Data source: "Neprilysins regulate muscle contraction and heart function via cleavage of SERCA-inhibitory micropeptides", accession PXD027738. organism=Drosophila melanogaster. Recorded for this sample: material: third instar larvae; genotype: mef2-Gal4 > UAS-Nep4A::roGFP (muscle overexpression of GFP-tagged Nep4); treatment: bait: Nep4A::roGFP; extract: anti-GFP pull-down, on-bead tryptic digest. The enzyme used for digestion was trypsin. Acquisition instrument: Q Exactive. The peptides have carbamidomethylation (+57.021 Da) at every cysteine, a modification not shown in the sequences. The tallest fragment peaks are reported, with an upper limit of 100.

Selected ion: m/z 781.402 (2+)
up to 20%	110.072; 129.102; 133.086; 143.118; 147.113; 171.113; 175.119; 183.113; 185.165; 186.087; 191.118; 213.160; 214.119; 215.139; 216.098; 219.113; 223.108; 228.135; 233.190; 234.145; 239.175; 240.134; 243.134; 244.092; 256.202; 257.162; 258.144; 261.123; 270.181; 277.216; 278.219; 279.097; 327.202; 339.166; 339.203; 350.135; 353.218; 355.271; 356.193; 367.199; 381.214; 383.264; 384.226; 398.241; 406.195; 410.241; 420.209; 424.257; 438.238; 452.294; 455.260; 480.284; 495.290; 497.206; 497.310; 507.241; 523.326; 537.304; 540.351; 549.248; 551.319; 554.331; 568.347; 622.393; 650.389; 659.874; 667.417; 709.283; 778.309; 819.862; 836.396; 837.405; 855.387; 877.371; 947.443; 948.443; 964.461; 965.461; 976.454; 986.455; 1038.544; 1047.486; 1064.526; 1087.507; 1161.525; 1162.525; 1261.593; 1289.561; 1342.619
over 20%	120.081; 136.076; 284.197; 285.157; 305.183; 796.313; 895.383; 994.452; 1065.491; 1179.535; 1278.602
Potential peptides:
1. LGIVNAVVSCEDGTK, probability 0.99
Mods: only the fixed ones | Intensity explained: 67% | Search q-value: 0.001
Peak identities: {"129.102": "y1-H2O", "143.118": "a2", "147.113": "y1", "171.113": "b2", "185.165": "internal IV-CO", "186.087": "internal NA", "213.160": "internal IV", "214.119": "internal VN", "256.202": "a3", "270.181": "internal GIV", "284.197": "b3", "285.157": "internal VNA", "305.183": "y3", "327.202": "internal IVN", "355.271": "a4", "383.264": "b4", "384.226": "internal GIVN", "398.241": "internal IVNA", "420.209": "y4", "480.284": "b5-NH3", "497.310": "b5", "540.351": "a6", "549.248": "y5", "551.319": "b6-NH3", "568.347": "b6", "650.389": "b7-NH3", "667.417": "b7", "709.283": "y6", "778.309": "y7-H2O", "796.313": "y7", "877.371": "y8-H2O", "895.383": "y8", "994.452": "y9", "1047.486": "y10-H2O", "1065.491": "y10", "1161.525": "y11-H2O", "1162.525": "y11-H2O 13C", "1179.535": "y11", "1278.602": "y12"}